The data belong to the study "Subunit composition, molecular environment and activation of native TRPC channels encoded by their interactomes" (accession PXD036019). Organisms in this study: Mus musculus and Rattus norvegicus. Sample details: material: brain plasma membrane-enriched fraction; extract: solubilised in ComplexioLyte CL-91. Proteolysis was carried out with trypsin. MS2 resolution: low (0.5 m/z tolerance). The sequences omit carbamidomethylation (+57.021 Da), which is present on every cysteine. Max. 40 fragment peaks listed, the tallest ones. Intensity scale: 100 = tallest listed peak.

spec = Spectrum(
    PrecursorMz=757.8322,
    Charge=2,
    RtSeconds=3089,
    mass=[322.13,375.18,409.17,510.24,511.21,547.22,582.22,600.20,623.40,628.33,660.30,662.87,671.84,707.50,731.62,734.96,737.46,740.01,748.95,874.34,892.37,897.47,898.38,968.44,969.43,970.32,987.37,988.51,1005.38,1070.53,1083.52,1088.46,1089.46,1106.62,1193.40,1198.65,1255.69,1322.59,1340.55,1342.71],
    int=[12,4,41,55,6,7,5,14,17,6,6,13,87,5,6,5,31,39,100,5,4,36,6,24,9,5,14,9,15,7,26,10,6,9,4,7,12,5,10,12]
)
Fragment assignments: y2 = 322.13, y3 = 409.17, y4 = 510.24, y4 13C = 511.21, b6 = 547.22, b7-H2O or y10(2+) = 600.20, y5 = 623.40, y11(2+) = 628.33, y12-H2O(2+) = 662.87, y12(2+) = 671.84, y13(2+) = 707.50, y6 = 737.46, precursor-H2O(2+) = 748.95, b9-H2O = 874.34, b9 = 892.37, y7 = 897.47, y7 13C = 898.38, y8 = 968.44, y8 13C = 969.43, b10-H2O = 987.37, b10-H2O 13C = 988.51, b10 = 1005.38, y9 = 1083.52, b11-H2O = 1088.46, b11 = 1106.62, b12 = 1193.40, y10 = 1198.65, y11 = 1255.69, b13-H2O = 1322.59, b13 = 1340.55, y12 = 1342.71
Proposed sequence: TASGDDACNLTSFR 0.99
Bonds covered: 13 of 13
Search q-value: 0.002
Observed mass: 1513.650 Da
Residues whose order the peaks leave open: none